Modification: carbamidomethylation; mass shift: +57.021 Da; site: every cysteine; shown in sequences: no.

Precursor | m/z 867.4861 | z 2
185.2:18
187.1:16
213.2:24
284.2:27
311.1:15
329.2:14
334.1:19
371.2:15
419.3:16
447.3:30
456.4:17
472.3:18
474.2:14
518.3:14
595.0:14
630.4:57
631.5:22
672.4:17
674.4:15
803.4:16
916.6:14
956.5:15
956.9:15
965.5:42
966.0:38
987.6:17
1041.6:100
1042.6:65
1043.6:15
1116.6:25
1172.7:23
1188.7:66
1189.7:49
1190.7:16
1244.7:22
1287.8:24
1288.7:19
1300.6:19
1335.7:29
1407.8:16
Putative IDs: {"IVAYVFPNSDNLILR": "probable"}
Modified residues: none; Calculated monoisotopic mass: 1732.9512 Da; Precursor mass error: +3.7 ppm; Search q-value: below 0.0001; Protein: Blue (type 1) copper domain-containing protein (Nmar_0004, A9A4Z5); Residues: 277-291; Residues whose order the peaks leave open: I1-V2, P7-R15
Ions assigned:
1041.6 y9
1188.7 y10
1042.6 y9 13C
1189.7 y10 13C
447.3 b4
284.2 b3
1287.8 y11
213.2 b2
1288.7 y11 13C
185.2 a2
419.3 a4
595.0 y10 2+

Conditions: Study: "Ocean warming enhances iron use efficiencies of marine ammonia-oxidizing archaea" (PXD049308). The biological material was derived from Nitrosopumilus maritimus SCM1. Conditions of this sample: strain: SCM1; material: whole cells; medium: trace metal clean medium with 1 mM ammonia. The digestion used trypsin. Instrument | Orbitrap Fusion. Fragments were measured at unit resolution, so match them within 0.5 m/z.